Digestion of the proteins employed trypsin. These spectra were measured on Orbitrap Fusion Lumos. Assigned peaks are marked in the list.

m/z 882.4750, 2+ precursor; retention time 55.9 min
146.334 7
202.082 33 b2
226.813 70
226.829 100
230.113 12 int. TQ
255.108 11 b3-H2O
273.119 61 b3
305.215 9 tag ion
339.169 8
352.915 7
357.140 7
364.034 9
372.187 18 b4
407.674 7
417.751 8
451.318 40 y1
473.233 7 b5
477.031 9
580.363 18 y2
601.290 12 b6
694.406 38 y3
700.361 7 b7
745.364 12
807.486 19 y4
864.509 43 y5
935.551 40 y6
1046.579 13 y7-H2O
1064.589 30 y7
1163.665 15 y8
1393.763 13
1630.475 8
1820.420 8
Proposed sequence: NSAVTQVEAGLNEK[TMTpro]
Conf.: confident, 99%
Modified residues: a TMTpro tag on K14
Error: -1.8 ppm
Intensity explained: 61%
Source protein: Putative Zn-dependent protease (tldD, Q6MPA1)
Taxon: Bdellovibrio bacteriovorus
Observed mass: 1762.935 Da
Residues the ladder does not order: N1-S2